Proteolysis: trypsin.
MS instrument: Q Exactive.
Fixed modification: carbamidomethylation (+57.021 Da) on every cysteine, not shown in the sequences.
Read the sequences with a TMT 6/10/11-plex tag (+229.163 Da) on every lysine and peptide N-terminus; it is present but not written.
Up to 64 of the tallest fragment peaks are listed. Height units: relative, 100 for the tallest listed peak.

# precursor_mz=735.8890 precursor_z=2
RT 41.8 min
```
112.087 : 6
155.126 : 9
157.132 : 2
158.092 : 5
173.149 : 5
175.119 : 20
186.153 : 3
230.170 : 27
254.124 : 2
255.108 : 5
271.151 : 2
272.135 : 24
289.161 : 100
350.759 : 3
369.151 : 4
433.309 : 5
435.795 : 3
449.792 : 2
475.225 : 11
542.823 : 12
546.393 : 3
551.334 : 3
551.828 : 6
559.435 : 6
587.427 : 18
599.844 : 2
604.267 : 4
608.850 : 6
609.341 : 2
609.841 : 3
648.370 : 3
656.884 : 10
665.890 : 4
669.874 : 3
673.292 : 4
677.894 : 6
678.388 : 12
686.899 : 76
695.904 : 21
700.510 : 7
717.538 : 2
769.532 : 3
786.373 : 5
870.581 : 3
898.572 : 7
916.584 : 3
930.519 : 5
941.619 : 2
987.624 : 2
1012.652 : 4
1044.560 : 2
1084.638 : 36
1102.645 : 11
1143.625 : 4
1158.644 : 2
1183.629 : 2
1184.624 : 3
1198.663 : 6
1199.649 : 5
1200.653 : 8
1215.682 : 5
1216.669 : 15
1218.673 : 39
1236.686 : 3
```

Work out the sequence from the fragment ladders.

Given a precursor m/z of 735.8890 and a charge of 2+, the neutral mass equals 1469.763 Da.

Stepping through the y ions from the C-terminus, beginning from water plus a proton (19.018):
y1 175.119: +156.101 = R
y2 289.161: +114.042 = N
y? 475.225: +186.064 = possibly W, or A + D, or E + G
y? 604.267: +129.042 = E
From the end of the y ladder to the whole peptide (MH+): 866.50 = a gap, left open

Start at 1.007 (a proton) and follow the b series from the N-terminus:
b1 587.427: +586.420 = K(+229.16) with the terminal +229.16
b2 700.510: +113.083 = L/I

b 700.510 plus y 604.267 differs from the neutral mass plus two protons by 167.00 = S(+79.97)

Result: KLS[+79.9663]E<gap 186.064>NR, incomplete where a mass is shown. L = Leu or Ile.

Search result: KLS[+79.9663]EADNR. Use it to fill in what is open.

AD weighs 186.064, for the gap of 186.064.
Calculated mass 1469.765 Da; observed 1469.763 Da.

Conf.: 99%
Explained peaks: 175.119 is y1 | 289.161 is y2 | 475.225 is y4 | 604.267 is y5 | 587.427 is b1 | 700.510 is b2 | 158.092 is y1-NH3 | 271.151 is y2-H2O | 272.135 is y2-NH3 | 673.292 is y6-H3PO4 | 786.373 is y7-H3PO4 | 769.532 is b3-H3PO4 | 898.572 is b4-H3PO4 | 449.792 is b4-H3PO4^2+ | 1084.638 is b6-H3PO4 | 542.823 is b6-H3PO4^2+ | 599.844 is b7-H3PO4^2+ | 559.435 is a1 | 686.899 is p-H3PO4^2+ | 112.087 is R-NH3 immonium | 230.170 is intact tag